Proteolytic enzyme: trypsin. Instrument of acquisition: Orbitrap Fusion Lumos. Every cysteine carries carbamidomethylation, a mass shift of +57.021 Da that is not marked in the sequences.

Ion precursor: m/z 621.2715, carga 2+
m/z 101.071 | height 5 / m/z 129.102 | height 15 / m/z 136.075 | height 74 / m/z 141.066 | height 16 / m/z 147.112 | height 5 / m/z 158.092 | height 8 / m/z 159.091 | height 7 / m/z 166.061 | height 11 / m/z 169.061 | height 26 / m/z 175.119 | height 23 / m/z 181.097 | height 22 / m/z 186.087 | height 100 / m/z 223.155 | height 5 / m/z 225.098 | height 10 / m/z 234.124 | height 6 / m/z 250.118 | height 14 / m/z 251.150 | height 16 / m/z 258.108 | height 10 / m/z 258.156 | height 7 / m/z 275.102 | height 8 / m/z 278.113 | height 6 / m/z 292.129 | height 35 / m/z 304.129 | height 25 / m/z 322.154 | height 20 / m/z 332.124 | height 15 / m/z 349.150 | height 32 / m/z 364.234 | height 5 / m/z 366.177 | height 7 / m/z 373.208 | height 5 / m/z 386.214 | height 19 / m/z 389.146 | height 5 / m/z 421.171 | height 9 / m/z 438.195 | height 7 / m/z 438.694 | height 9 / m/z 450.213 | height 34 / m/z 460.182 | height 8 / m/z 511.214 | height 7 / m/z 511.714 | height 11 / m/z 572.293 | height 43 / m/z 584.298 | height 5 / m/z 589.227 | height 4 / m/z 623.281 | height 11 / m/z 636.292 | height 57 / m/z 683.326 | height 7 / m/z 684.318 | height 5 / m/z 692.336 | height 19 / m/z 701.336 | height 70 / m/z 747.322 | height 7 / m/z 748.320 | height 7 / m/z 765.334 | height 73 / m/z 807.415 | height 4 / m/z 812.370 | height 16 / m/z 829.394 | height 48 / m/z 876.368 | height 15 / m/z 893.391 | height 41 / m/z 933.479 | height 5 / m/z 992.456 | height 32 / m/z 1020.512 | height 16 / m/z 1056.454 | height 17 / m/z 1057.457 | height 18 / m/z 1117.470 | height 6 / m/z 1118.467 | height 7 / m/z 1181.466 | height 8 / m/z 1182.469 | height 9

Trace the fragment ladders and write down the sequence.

The neutral mass is 1240.528 Da for the 2+ precursor at m/z 621.2715.

Start at 19.018 (water plus a proton) and follow the y series from the C-terminus:
y1 175.119: +156.101 = R
y2 322.154: +147.035 = M(+15.99)
y3 450.213: +128.059 = Q
y4 636.292: +186.079 = W
y5 765.334: +129.042 = E
y6 893.391: +128.057 = Q
y7 1056.454: +163.063 = Y
Last y -> MH+ (whole peptide): 185.08 = possibly A + N, or G + Q

b series, read from the N-terminus, starting from a proton (1.007):
b2 186.087: +185.080 = possibly A + N, or G + Q
b3 349.150: +163.063 = Y

So far the sequence reads <gap 185.080>YQEWQM[Oxidation]R, with masses in place of the unread parts.

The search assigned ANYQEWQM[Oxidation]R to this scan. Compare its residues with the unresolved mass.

Gap 185.080 -> AN (185.080)
Calculated mass 1240.530 Da; observed 1240.528 Da.

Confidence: confident
Peak labels: 101.071 = Imm-Q, 136.075 = Imm-Y, 158.092 = a(2), 159.091 = Imm-W, 169.061 = b(2)-NH3, 175.119 = y(1), 186.087 = b(2), 250.118 = int(NY-CO), 258.108 = int(QE), 258.156 = y(2)-CH4SO, 278.113 = int(NY), 292.129 = int(YQ), 322.154 = y(2), 332.124 = b(3)-NH3, 349.150 = b(3), 386.214 = y(3)-CH4SO, 421.171 = int(YQE), 438.195 = y(6)-H2O^2, 450.213 = y(3), 460.182 = b(4)-NH3, 572.293 = y(4)-CH4SO, 589.227 = b(5)-NH3, 636.292 = y(4), 701.336 = y(5)-CH4SO, 747.322 = y(5)-H2O, 765.334 = y(5), 829.394 = y(6)-CH4SO, 876.368 = y(6)-NH3, 893.391 = y(6), 992.456 = y(7)-CH4SO, 1056.454 = y(7), 1057.457 = y(7) iso1